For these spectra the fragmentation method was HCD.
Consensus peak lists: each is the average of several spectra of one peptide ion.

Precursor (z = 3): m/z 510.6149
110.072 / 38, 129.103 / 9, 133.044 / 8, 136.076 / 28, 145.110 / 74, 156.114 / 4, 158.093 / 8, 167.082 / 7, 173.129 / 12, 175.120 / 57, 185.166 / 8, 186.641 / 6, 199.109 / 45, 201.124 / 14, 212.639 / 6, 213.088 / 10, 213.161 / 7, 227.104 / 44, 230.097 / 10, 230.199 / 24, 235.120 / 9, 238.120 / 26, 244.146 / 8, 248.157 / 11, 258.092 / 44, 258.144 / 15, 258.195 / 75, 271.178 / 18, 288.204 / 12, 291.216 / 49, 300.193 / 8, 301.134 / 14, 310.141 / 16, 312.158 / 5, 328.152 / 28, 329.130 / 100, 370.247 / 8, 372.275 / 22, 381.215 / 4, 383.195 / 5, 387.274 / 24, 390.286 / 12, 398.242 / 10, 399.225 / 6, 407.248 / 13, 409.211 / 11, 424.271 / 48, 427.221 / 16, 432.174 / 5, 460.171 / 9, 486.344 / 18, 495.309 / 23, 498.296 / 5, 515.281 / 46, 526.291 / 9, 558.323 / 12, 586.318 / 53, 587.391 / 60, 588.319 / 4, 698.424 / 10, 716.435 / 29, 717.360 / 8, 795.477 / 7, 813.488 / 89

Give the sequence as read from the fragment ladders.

Converting the precursor at m/z 510.6149 (3+) to neutral mass gives 1528.823 Da.

Take water plus a proton (19.018) as the start and read the y series from the C-terminus:
y1 175.120: +156.102 = R
y2 288.204: +113.084 = L/I
y3 387.274: +99.070 = V
y4 486.344: +99.070 = V
y5 587.391: +101.047 = T
y6 716.435: +129.044 = E
y7 813.488: +97.053 = P
Spacing between the final y ion and MH+: 716.34 = unidentified residues

b ladder as read from the N-terminus, with a proton (1.007) as the base:
b1 258.195: +257.188 = L/I with the terminal +144.10
b3 515.281: +257.086 = a gap that may be E + Q (this step gives no order)
b4 586.318: +71.037 = A
b5 717.360: +131.042 = M

Partial sequence: (itraq4)-L{257.086}AMPETVVLR. Mass does not tell L from I, so L stands for either.

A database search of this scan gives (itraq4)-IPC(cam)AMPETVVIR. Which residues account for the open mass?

PC(cam) weighs 257.083, for the gap of 257.086.
Whole peptide: calculated 1528.823 Da, measured 1528.823.

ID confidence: 99%
Interpreted peaks:
- 133.044: C(cam) immonium
- 145.110: intact tag
- 158.093: y1-NH3
- 173.129: internal-TV-CO
- 175.120: y1
- 185.166: internal-VI-CO
- 199.109: internal-PE-CO
- 201.124: internal-TV
- 213.161: internal-VI
- 227.104: internal-PE
- 230.097: internal-PC(cam)-CO
- 230.199: a1
- 258.092: internal-PC(cam)
- 258.195: b1
- 271.178: y2-NH3
- 288.204: y2
- 300.193: internal-TVV
- 310.141: internal-PET-H2O
- 328.152: internal-PET
- 329.130: internal-PC(cam)A
- 370.247: y3-NH3
- 387.274: y3
- 398.242: y7-H2O^2
- 407.248: y7^2
- 427.221: internal-PETV
- 460.171: internal-PC(cam)AM
- 486.344: y4
- 515.281: b3
- 526.291: internal-PETVV
- 558.323: a4
- 586.318: b4
- 587.391: y5
- 698.424: y6-H2O
- 716.435: y6
- 717.360: b5
- 795.477: y7-H2O
- 813.488: y7